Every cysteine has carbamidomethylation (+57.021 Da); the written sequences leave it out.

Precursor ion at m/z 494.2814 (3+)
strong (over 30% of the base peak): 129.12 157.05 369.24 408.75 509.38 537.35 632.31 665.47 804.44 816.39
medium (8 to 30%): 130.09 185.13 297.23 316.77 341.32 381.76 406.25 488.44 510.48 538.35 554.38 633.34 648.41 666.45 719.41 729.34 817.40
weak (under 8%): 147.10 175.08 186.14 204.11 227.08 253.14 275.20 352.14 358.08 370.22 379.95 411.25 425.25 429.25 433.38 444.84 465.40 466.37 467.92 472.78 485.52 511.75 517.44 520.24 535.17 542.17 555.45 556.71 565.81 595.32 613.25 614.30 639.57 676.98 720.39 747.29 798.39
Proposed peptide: RLVPAKPSPEMAGK
P(correct): 99%
Lower-ranked matches: none
Modifications: none | Error: -0.5 ppm | Cleavages seen: 10 of 13
Ions assigned:
- a1 or y1-18, 129.12
- b5, 537.35
- y6, 632.31
- b6, 665.47
- y8, 816.39
- a5, 509.38
- y8^2+, 408.75
- b3, 369.24
- b3^2+, 185.13
- y7, 719.41
- y6^2+, 316.77
- y8 iso1, 817.40
- b6 iso1, 666.45
- y4, 406.25
- b7^2+, 381.76
- a3, 341.32
- y6 iso1, 633.34
- b6-17, 648.41
- prec-18^3+, 488.44
- y1, 147.10
- y2, 204.11
- y3, 275.20
- b8^2+, 425.25
- y7 iso1, 720.39
- y5, 535.17
- y8-18, 798.39
- b2-17, 253.14
- b3 iso1, 370.22
- y9^2+, 472.78

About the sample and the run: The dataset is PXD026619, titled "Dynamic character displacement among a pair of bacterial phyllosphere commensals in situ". Species listed for the study: Rhizobium sp. Leaf68 and Sphingomonas sp. Leaf257. The proteins underwent trypsin digestion. Instrument and fragmentation method: Orbitrap Fusion, HCD. Fragment m/z values are accurate only to about 0.5.